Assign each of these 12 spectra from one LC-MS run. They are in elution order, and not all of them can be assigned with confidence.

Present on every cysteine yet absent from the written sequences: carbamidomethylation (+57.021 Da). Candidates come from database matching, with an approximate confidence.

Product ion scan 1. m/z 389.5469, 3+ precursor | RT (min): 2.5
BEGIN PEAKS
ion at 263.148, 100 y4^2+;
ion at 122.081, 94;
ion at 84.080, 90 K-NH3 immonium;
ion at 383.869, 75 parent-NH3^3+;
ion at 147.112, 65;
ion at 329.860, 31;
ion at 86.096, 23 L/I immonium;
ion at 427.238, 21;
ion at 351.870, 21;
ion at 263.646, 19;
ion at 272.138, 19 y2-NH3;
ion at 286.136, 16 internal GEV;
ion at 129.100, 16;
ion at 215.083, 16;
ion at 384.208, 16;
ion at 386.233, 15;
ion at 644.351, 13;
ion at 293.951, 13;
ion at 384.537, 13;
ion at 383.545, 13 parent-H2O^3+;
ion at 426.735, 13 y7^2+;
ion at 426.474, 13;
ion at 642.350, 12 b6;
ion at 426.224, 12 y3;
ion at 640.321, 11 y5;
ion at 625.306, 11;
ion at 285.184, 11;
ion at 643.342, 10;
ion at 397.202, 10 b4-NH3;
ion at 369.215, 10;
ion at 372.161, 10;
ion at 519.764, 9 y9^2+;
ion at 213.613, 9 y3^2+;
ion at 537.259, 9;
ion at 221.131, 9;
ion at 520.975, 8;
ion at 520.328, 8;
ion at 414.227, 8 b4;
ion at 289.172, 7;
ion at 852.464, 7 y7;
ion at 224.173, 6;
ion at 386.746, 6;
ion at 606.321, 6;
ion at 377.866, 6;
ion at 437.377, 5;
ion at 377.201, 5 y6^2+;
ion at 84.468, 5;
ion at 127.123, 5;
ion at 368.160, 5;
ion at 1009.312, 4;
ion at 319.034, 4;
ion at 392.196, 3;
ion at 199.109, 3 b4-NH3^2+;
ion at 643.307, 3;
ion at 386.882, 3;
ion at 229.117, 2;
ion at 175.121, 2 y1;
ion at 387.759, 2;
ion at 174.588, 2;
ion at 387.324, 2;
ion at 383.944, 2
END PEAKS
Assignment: KGEVIDVHNR [99%]
Elemental formula: C49H83N17O16 | Monoisotopic mass: 1165.6204 Da | Bond coverage: 7 of 9

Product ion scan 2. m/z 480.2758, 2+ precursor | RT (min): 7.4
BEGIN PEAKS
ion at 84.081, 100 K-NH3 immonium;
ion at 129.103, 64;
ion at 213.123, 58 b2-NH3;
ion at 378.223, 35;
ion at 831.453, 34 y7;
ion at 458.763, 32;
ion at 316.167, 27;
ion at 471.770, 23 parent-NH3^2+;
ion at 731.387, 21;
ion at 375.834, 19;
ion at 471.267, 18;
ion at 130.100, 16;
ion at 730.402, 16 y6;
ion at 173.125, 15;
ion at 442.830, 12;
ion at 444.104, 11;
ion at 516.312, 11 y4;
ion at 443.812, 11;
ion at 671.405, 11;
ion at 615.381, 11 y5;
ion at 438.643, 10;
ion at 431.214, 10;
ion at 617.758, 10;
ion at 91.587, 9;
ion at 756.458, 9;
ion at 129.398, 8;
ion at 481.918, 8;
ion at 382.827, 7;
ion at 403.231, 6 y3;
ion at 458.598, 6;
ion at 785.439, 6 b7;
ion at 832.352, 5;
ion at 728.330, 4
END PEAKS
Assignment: KTDVIIDR [99%]
Elemental formula: C41H74N12O14 | Monoisotopic mass: 958.5447 Da | Bond coverage: 6 of 7

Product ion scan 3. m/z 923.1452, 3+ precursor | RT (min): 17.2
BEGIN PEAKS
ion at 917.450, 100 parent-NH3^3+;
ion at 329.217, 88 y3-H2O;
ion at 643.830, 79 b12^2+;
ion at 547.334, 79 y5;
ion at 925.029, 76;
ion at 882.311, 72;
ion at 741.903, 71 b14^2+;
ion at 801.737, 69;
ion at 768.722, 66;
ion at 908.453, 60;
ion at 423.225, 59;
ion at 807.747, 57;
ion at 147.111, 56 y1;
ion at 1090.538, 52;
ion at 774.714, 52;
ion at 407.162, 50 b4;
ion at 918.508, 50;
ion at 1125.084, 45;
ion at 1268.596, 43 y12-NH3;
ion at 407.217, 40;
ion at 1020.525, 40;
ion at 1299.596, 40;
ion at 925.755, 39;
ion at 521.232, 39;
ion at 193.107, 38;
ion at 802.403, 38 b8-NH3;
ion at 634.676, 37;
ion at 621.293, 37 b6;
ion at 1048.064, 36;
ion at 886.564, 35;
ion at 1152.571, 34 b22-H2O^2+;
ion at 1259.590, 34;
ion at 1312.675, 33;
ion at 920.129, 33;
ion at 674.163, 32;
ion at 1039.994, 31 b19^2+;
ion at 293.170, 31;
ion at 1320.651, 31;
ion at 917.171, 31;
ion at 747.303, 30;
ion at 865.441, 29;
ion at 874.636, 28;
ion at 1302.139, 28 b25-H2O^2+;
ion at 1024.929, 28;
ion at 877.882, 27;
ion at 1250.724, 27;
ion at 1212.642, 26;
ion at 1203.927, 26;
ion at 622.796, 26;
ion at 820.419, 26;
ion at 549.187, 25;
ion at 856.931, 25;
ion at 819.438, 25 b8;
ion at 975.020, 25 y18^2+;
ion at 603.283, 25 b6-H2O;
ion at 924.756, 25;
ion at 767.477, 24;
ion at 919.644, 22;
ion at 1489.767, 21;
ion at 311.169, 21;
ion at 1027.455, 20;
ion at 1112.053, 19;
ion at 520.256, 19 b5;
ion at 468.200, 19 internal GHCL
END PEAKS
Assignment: (pyro)-QGTHITVVSHSRPVGHCLEAATVLSK [90%]
Elemental formula: C119H195N37O37S | Monoisotopic mass: 2766.4235 Da | Bond coverage: 9 of 25

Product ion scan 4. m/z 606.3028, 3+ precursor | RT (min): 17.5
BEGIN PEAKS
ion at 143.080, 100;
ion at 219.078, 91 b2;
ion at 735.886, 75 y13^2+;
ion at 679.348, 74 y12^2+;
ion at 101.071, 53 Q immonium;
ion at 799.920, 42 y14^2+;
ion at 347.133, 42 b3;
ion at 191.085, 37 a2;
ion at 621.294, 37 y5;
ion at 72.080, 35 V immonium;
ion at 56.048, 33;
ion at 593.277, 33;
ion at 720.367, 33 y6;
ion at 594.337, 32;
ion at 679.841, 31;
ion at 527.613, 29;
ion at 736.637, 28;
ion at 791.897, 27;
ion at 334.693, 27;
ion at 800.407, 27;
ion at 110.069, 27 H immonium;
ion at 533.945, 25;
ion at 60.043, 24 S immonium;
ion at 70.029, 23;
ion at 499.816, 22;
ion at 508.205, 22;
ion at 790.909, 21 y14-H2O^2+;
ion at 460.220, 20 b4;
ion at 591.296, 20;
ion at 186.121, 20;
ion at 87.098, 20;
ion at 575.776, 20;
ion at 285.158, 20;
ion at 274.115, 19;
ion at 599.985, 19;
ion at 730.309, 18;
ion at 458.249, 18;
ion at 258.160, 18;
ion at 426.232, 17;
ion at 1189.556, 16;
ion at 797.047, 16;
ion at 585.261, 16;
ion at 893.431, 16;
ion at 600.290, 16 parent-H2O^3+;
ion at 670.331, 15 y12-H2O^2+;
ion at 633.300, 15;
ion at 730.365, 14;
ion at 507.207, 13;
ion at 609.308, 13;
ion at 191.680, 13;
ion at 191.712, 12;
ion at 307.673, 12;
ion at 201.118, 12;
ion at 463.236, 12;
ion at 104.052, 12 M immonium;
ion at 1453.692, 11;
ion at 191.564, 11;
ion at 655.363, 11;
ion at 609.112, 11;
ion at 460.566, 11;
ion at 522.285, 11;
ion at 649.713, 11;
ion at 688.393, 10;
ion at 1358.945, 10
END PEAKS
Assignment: SMQLGLHTQTVSCLNK [90%]
Elemental formula: C75H129N23O25S2 | Monoisotopic mass: 1815.8971 Da | Bond coverage: 5 of 15

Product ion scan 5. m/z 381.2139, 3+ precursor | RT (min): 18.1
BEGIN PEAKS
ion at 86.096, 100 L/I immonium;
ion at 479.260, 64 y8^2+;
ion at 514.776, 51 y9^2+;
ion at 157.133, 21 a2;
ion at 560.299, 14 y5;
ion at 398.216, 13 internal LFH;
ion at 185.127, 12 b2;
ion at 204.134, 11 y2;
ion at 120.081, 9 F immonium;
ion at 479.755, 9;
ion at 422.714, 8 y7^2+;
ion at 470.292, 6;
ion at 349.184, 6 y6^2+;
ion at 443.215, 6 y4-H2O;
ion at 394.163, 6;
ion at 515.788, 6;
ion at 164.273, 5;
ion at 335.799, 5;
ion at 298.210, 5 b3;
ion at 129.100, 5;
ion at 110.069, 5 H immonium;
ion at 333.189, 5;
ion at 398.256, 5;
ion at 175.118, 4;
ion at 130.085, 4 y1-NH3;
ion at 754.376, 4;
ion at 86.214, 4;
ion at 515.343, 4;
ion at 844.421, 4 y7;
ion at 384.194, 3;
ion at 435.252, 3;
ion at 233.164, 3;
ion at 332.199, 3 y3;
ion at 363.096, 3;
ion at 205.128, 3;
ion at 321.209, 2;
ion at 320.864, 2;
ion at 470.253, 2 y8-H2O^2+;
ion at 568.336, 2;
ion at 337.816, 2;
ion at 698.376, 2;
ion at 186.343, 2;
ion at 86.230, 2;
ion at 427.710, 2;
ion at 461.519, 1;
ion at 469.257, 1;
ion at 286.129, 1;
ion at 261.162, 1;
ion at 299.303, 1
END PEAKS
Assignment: LALFHVEQGK [99%]
Elemental formula: C53H84N14O14 | Monoisotopic mass: 1140.6291 Da | Bond coverage: 7 of 9

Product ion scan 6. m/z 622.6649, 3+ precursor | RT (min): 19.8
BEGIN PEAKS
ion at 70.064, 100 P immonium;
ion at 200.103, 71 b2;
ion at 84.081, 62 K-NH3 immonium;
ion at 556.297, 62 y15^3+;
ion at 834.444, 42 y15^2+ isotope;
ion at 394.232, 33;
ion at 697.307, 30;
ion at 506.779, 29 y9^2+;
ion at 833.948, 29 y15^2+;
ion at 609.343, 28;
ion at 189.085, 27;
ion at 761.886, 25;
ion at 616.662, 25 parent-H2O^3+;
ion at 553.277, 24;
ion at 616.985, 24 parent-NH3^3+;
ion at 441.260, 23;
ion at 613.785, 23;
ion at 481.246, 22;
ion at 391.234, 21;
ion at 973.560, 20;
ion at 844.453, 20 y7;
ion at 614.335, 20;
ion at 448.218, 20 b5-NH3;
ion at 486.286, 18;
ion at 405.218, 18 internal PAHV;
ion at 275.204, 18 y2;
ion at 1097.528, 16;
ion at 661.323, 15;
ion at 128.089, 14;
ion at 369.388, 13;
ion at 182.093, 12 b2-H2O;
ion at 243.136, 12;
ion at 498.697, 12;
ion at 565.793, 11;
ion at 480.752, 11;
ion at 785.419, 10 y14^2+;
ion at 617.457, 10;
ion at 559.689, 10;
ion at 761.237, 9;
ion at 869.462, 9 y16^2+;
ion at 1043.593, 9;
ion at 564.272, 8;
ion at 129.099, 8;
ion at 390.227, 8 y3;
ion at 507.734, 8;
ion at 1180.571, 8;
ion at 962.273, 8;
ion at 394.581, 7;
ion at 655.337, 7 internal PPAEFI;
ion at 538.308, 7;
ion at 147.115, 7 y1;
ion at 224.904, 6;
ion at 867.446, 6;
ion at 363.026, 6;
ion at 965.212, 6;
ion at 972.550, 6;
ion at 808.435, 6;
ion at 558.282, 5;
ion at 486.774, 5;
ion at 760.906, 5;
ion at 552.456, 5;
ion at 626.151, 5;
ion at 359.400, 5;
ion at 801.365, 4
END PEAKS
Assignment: QAPPAEFIPAHVAFDKK [90%]
Elemental formula: C88H132N22O23 | Monoisotopic mass: 1864.9836 Da | Bond coverage: 8 of 16

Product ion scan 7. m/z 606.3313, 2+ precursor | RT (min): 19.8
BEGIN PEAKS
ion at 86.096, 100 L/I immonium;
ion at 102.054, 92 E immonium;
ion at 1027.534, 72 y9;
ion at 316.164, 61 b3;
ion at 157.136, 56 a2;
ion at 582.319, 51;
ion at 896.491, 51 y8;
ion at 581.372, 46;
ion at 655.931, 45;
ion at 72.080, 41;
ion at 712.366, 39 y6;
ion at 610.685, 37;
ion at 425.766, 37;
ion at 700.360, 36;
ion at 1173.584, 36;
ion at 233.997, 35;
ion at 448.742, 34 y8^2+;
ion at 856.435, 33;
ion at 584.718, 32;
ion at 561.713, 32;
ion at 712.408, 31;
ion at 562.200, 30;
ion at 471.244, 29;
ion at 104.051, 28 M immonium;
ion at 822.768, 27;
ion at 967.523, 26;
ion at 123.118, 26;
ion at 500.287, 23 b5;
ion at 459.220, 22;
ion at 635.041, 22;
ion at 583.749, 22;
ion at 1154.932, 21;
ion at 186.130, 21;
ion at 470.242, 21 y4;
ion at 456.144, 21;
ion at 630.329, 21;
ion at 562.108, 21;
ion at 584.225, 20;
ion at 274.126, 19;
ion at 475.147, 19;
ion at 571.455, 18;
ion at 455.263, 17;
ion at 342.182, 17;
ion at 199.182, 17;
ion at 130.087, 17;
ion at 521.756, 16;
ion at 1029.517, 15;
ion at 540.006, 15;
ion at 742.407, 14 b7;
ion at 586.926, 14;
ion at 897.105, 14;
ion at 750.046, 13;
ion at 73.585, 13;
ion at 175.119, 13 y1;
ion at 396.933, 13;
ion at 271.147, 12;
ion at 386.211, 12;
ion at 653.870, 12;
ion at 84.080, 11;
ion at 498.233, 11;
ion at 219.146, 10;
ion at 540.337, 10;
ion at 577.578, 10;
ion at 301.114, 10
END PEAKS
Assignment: ALMALEIAHSR [98%]
Elemental formula: C52H90N16O15S | Monoisotopic mass: 1210.6492 Da | Bond coverage: 5 of 10

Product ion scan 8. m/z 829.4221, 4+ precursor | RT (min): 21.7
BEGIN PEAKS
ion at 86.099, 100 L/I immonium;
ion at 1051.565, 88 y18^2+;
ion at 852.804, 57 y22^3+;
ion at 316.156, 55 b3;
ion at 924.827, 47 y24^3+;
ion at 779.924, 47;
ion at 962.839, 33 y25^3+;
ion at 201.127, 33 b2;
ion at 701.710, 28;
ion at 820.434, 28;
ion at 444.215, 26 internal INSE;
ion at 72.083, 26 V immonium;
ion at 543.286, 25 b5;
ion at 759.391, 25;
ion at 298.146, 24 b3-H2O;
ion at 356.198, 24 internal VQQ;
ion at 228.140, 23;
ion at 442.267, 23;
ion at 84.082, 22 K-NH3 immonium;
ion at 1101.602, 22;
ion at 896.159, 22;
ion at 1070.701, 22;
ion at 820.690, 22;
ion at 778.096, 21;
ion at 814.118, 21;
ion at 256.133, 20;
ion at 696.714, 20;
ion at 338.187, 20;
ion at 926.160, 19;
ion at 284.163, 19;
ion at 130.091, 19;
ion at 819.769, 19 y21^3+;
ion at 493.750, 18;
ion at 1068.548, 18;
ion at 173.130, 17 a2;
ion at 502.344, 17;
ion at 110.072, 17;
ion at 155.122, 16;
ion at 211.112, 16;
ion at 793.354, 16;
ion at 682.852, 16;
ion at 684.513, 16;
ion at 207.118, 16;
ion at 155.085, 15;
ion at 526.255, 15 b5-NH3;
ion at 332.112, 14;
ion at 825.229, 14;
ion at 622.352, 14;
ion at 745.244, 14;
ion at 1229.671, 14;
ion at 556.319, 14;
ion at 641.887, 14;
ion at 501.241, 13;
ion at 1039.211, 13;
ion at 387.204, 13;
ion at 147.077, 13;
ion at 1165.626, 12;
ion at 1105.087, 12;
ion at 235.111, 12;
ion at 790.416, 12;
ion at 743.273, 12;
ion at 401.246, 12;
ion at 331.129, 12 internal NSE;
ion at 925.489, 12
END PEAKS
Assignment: ISDINSEVQQVPLAESLKPEYREDIQASR [60%]; or anything else [40%]

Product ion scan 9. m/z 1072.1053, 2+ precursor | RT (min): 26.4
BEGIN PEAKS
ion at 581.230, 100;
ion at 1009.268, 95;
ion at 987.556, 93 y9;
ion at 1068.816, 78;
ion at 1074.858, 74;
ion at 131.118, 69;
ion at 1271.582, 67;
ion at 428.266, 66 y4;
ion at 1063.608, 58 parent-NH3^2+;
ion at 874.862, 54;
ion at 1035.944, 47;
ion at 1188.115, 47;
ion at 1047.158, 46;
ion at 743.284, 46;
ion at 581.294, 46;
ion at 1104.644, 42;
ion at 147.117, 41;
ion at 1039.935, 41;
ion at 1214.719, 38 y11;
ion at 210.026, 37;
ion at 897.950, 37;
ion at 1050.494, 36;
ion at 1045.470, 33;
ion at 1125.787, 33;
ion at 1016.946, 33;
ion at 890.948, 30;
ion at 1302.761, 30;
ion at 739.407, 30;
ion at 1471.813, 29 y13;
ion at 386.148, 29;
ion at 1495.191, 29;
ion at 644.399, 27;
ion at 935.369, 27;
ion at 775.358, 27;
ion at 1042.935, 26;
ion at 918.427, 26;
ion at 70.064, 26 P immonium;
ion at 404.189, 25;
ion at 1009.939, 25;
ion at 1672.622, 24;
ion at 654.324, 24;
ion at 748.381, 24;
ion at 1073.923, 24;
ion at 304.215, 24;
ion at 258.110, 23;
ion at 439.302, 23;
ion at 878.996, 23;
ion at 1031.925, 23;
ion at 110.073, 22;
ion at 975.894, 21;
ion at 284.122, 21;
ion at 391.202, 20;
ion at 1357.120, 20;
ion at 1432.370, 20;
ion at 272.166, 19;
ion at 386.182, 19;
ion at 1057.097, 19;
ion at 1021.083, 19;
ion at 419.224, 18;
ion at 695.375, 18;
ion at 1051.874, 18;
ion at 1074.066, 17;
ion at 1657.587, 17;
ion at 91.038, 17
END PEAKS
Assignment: GTLVSTLQEVKPTTFLGVPR [60%]; or anything else [40%]

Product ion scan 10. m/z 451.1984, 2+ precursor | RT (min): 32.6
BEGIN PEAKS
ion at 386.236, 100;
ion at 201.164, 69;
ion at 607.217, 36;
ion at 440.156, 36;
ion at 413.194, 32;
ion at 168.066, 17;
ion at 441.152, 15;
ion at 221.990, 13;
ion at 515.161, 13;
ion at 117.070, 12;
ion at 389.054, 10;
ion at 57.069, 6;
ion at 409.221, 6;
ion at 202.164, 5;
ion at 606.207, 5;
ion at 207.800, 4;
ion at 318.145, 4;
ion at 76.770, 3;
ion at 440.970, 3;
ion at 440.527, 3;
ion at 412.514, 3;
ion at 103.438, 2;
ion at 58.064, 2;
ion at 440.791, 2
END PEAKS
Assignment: none found

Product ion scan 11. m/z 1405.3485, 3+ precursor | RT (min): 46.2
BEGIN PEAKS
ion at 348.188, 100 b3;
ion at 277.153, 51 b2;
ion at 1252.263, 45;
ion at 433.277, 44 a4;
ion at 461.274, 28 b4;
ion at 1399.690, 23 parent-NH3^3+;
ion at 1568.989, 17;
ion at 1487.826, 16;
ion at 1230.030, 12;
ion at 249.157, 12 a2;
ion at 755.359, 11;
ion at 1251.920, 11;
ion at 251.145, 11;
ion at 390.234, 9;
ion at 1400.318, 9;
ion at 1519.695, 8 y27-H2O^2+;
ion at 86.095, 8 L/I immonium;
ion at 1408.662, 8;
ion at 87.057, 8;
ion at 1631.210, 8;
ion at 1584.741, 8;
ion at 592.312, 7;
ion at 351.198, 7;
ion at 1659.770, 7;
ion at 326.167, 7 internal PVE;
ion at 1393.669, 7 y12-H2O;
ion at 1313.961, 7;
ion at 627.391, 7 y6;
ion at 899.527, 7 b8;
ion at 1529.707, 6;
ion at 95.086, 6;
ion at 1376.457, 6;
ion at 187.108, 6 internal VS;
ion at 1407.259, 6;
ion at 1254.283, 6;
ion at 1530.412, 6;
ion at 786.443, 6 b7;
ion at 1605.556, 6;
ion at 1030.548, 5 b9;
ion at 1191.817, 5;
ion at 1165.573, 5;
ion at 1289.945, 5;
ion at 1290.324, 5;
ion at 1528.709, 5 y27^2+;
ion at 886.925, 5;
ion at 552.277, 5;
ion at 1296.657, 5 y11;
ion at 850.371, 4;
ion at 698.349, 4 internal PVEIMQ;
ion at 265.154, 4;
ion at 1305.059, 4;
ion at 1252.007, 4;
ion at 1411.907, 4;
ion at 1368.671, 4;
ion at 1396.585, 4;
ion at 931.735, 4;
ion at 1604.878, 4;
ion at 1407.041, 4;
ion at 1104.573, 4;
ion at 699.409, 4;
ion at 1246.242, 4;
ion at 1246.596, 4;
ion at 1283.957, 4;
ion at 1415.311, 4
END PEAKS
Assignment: IYAIPVEIMQGTGEELFDHIVSCISDFLDYMGIKGPR [90%]
Elemental formula: C190H293N45O57S3 | Monoisotopic mass: 4213.0574 Da | Bond coverage: 9 of 36

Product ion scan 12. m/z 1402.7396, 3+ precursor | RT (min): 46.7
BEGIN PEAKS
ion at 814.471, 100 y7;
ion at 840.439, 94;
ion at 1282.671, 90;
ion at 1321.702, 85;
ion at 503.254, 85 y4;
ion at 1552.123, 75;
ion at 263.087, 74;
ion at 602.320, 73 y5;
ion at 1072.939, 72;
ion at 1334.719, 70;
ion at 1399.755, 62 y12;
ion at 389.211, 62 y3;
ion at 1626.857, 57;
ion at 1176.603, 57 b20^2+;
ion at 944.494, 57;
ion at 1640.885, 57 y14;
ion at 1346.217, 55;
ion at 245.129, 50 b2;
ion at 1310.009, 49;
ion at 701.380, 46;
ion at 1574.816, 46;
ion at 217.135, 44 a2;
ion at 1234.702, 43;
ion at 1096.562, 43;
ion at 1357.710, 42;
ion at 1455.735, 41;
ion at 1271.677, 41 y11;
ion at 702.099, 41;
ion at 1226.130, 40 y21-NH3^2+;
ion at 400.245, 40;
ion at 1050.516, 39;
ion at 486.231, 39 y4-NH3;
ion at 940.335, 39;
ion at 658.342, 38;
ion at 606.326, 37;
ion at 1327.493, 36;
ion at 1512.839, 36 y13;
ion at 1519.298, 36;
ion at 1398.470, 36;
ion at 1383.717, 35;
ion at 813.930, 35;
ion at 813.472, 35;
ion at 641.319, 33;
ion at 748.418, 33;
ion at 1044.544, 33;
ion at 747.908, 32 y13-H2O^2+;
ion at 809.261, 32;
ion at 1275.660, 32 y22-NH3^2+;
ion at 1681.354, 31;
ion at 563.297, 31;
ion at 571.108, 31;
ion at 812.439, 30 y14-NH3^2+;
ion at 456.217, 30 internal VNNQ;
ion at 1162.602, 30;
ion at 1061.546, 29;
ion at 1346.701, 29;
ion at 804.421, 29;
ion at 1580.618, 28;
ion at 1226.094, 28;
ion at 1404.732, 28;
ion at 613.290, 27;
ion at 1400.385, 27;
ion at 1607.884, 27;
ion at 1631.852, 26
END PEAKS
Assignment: MIPPFTSIFLHEILVMVYGYTIQLQTNLELVVNNQK [90%]
Elemental formula: C196H309N45O53S2 | Monoisotopic mass: 4205.2309 Da | Bond coverage: 10 of 35

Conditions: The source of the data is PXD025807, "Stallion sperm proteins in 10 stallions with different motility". The analysed material came from Equus caballus. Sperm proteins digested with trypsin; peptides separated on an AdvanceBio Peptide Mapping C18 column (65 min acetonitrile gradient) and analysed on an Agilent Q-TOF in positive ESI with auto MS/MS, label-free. Recorded for this sample: material: spermatozoa; method: reversed-phase UHPLC, positive ESI, Q-TOF, auto MS/MS, label-free. The proteins had been digested by trypsin. Dissociation method: CID.